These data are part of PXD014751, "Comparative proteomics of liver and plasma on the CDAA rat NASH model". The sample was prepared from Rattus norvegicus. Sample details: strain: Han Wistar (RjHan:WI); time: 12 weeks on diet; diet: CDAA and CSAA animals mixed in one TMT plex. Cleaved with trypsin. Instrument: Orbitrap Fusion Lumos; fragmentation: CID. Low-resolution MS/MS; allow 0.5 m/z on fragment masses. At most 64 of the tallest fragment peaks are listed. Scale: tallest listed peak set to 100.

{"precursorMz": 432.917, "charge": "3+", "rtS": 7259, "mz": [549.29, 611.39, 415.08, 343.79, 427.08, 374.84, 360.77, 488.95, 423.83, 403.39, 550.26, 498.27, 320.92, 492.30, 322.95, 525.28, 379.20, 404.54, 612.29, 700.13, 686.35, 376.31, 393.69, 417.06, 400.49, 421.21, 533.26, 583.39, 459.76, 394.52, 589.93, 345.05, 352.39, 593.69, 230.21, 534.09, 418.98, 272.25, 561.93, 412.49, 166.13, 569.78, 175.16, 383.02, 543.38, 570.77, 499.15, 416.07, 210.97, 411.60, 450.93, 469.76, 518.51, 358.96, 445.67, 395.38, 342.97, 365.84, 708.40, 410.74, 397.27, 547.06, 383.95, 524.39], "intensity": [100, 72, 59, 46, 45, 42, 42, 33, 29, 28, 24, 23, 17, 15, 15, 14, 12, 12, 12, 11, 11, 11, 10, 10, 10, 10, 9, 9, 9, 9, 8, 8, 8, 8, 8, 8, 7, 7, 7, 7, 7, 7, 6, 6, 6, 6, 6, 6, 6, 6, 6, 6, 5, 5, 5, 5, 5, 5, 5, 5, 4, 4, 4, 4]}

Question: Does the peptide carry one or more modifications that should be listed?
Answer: Yes. On the peptide: a TMT 6/10/11-plex tag on the N-terminus.

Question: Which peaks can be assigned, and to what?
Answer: {"y1+ +R": 175.16, "y3+ +FG": 379.20, "y4+ +L": 492.30, "y5+ +G": 549.29, "y6+ +H": 686.35, "y6++": 343.79, "y7++ +L": 400.49, "b3+ +[TMT6plex]-GPN": 498.27, "b4+ +L": 611.39, "b5++ +H": 374.84, "b6++ +G": 403.39, "b7++ +L": 459.76, "b8++ +F": 533.26, "b9++ +G": 561.93, "a4+": 583.39, "parent-H2O+++": 427.08, "b3+ iso1": 499.15, "y5+ iso1": 550.26, "b4+ iso1": 612.29}

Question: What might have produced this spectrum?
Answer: [TMT6plex]-GPNLHGLFGR
Reliability: very strong